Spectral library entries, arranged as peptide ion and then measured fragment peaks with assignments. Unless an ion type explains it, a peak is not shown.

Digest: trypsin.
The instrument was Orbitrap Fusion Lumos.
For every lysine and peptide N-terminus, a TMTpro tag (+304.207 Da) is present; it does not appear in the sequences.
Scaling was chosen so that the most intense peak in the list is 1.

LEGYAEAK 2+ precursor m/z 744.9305
305.2137:0.591 "cleaved tag"
390.3026:0.422 "a1"
418.2975:0.890 "b1"
451.3183:0.877 "y1"
519.3421:0.088 "a2"
522.3560:0.734 "y2"
547.3383:0.714 "b2"
604.3613:0.442 "b3"
651.3978:0.487 "y3"
722.4340:0.619 "y4"
735.9244:0.202 "precursor-H2O++"
739.4296:0.255 "a4"
767.4235:0.783 "b4"
810.4682:0.102 "a5"
838.4604:0.689 "b5"
885.4952:0.124 "y5"
939.5136:0.146 "a6"
942.5181:0.686 "y6"
967.5044:1.000 "b6"
1010.5426:0.071 "a7"
1038.5397:0.641 "b7"
1053.5493:0.100 "y7-H2O"
1071.5635:0.607 "y7"
Reliability: very high

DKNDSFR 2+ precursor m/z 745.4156
175.1189:0.189 "y1"
305.2141:0.060 "cleaved tag"
322.1877:0.074 "y2"
409.2190:1.000 "y3"
420.2411:0.199 "b1"
524.2443:0.070 "y4"
535.7988:0.319 "y6++"
541.3082:0.068 "b4++"
621.2618:0.041 "y5-NH3"
638.2886:0.070 "y5"
658.3591:0.060 "b6++"
736.4089:0.178 "precursor-H2O++"
736.9026:0.599 "precursor-NH3++"
1070.5889:0.396 "y6"
1081.6132:0.388 "b4"
Reliability: very high